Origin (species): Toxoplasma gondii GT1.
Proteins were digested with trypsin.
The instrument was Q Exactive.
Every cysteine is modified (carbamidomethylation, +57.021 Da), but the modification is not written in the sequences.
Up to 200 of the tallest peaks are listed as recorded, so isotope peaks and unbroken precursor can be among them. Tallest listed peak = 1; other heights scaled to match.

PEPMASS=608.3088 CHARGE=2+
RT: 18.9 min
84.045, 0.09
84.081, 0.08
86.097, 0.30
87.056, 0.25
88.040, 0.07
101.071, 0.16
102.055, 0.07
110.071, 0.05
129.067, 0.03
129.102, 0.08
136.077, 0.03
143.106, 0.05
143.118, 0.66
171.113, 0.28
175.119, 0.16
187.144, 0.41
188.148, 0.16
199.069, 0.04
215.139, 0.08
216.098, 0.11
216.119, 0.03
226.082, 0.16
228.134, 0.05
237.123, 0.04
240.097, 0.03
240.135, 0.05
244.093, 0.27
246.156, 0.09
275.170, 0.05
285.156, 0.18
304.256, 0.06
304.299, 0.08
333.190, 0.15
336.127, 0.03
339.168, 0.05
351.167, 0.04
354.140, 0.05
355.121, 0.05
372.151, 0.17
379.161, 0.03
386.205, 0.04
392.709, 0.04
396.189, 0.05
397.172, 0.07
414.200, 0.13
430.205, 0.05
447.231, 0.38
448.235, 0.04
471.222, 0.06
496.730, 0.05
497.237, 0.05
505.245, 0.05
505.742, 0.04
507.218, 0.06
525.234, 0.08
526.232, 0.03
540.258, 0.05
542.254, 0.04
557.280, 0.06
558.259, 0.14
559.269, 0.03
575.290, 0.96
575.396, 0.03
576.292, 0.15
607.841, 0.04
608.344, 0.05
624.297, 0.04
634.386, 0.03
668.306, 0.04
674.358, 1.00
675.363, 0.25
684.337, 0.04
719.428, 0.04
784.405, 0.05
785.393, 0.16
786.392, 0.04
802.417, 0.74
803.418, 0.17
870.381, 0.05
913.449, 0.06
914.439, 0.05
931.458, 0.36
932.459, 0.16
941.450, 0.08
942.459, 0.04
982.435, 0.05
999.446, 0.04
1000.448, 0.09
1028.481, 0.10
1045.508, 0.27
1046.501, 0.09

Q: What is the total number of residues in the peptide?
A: Its length is 11 residues.

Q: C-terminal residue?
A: Arginine, symbol R.

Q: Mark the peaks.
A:
ion	m/z
y1 +R	175.12
y2 +A	246.16
y3 +S	333.19
y4 +N	447.23
y5 +Q	575.29
y6 +V	674.36
y7 +Q	802.42
y8 +E	931.46
y9 +N	1045.51
b2 +GL	171.11
b3 +N	285.16
b4 +E	414.20
b5 +Q	542.25
y4-NH3	430.21
y5-H2O	557.28
y5-NH3	558.26
y7-H2O	784.41
y7-NH3	785.39
y7-H2O 2+	392.71
y8-H2O	913.45
y8-NH3	914.44
y9-NH3	1028.48
b4-H2O	396.19
b4-NH3	397.17
b5-NH3	525.23
b6-NH3	624.30
a2	143.12
a4	386.21
int(NE-CO)	216.10
int(NE-H2O)	226.08
int(LN)	228.13
int(NE)	244.09
int(NEQ-H2O)	354.14
int(NEQ)	372.15
int(NEQV)	471.22
imm E-H2O	84.05
imm L/I	86.10
imm N	87.06
imm Q	101.07
imm E	102.06
y4 iso1	448.24
b5-NH3 iso1	526.23
y5 iso1	576.29
y6 iso1	675.36
y7-NH3 iso1	786.39
y7 iso1	803.42
y8 iso1	932.46

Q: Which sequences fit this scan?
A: GLNEQVQNSAR - 0.99